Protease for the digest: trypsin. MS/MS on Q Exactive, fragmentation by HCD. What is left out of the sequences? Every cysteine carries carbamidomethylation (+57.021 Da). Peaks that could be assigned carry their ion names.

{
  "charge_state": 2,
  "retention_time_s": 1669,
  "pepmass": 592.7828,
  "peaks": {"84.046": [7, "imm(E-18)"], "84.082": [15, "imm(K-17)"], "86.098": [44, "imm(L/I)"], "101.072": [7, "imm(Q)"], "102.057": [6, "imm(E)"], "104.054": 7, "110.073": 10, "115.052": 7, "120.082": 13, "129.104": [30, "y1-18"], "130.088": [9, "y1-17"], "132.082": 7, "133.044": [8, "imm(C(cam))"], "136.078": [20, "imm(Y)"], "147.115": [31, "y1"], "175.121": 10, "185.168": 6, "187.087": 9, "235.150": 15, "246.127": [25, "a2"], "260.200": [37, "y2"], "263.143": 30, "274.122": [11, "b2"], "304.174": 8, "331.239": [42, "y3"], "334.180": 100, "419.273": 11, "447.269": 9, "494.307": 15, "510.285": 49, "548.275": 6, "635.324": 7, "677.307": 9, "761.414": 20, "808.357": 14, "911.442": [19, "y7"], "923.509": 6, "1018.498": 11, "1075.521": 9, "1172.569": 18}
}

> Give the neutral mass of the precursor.
Computed: 1183.551 Da. Method: (m/z − 1.00728) × 2.

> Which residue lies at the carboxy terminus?
Lysine, K.

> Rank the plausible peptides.
SWCQYEALK, probability 0.95

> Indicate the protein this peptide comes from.
Adenosine 3'-phospho 5'-phosphosulfate transporter 1 (SLC35B2, Q8TB61), residues 197 to 205.

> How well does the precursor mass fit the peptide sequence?
Theoretical m/z = 592.7739, thus error = +15.1 ppm.

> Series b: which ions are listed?
b2.

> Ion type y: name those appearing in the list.
y1, y2, y3 and y7.